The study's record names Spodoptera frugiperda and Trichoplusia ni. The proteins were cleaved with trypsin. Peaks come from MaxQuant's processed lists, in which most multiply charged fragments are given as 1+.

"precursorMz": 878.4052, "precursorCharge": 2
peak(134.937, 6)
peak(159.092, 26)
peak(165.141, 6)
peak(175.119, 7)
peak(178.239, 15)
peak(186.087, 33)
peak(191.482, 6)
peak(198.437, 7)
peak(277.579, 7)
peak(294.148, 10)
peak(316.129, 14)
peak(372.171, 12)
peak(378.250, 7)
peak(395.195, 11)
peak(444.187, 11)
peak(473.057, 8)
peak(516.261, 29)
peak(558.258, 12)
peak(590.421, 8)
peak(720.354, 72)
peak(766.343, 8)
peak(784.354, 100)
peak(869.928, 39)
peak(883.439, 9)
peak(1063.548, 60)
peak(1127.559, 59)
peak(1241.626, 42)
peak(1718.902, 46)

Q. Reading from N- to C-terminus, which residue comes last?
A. K (lysine).

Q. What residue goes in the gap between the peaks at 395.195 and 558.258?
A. gap=163.063; residue=tyrosine (Y); residue mass=163.063

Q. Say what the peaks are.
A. 159.092 (imm W) | 186.087 (b(2)) | 294.148 (y(2)) | 316.129 (int(WE)) | 372.171 (b(3)) | 395.195 (y(3)) | 444.187 (int(QWE)) | 558.258 (y(4)) | 720.354 (y(6)-CH4SO) | 766.343 (y(6)-H2O) | 784.354 (y(6)) | 1063.548 (y(9)-CH4SO)

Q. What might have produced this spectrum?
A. GQWEQPFVPEYTM[Oxidation]K (prob. 0.99)

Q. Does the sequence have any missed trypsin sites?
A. Zero missed sites.

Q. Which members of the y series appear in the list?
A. y2, y3, y4 and y6.

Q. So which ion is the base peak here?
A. The peak at m/z 784.354 is the ion y(6), which here means the last 6 residues (PEYTMK), charge 1+.

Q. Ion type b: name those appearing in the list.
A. b2 and b3.